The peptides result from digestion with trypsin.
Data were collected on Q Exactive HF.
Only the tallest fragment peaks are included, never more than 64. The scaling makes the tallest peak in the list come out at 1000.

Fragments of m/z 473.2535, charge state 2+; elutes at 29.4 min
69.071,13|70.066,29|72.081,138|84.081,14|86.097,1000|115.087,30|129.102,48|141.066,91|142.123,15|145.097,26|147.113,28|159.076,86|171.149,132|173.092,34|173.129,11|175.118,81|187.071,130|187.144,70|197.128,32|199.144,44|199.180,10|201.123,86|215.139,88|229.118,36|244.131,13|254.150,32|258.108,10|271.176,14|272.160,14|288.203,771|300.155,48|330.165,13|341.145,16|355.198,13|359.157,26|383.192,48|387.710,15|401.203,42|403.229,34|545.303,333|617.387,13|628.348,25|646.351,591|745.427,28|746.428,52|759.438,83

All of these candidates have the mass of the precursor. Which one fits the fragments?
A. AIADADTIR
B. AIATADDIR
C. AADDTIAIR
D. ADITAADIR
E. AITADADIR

Select D (ADITAADIR). Matches (b and y ions) = 2 for A, 3 for B, 3 for C, 9 for D and 3 for E.

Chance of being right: 0.99
Ions assigned: {"immonium L/I": 86.097, "internal TA-CO": 145.097, "a2": 159.076, "internal TA": 173.092, "y1": 175.118, "b2": 187.071, "internal IT-CO": 187.144, "internal IT-H2O": 197.128, "internal DI-CO": 201.123, "internal IT": 215.139, "internal DI": 229.118, "internal TAA": 244.131, "internal AAD": 258.108, "y2-NH3": 271.176, "a3": 272.160, "y2": 288.203, "b3": 300.155, "internal DIT": 330.165, "internal TAAD": 359.157, "b4-H2O": 383.192, "b4": 401.203, "y3": 403.229, "y5": 545.303, "y6": 646.351, "y7": 759.438}